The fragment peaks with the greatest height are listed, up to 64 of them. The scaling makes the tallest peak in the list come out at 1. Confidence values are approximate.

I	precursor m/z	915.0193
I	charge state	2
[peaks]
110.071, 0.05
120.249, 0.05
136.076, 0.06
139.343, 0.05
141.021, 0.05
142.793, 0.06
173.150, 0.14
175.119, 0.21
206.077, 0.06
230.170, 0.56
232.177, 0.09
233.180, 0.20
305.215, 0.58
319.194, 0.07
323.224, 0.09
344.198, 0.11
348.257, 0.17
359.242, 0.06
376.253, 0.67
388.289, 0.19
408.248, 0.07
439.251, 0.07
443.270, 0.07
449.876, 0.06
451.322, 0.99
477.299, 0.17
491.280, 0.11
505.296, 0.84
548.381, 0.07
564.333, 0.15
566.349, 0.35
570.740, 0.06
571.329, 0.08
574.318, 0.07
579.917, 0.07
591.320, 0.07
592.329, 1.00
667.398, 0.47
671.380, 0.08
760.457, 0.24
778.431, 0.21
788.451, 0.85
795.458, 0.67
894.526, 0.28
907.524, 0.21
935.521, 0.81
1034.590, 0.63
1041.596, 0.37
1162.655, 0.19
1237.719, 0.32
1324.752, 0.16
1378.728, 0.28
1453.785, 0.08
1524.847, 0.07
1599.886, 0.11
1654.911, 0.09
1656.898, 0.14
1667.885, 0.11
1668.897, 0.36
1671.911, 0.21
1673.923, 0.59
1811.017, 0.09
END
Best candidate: [+304.2071]-AESPVFVQTDK[+304.2071] (confidence 99%)
Error: +0.7 ppm | Bond coverage: 9 of 10 | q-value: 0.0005 | Precursor neutral mass: 1828.024 Da | Residues whose order the peaks leave open: P4-V5
Identified fragments:
451.322: y1
566.349: y2
667.398: y3
795.458: y4
894.526: y5
1041.596: y6
1237.719: y8
1324.752: y9
1453.785: y10
376.253: b1
505.296: b2
592.329: b3
788.451: b5
935.521: b6
1034.590: b7
1162.655: b8
1378.728: b10
778.431: y4-NH3
439.251: y5-NH3²⁺
574.318: b3-H2O
348.257: a1
477.299: a2
564.333: a3
760.457: a5
907.524: a6
344.198: PVF internal
443.270: PVFV internal
571.329: PVFVQ internal
305.215: tag ion

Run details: The sample was prepared from Mus musculus. Digestion of the proteins employed trypsin. The peptides were measured on Orbitrap Fusion Lumos.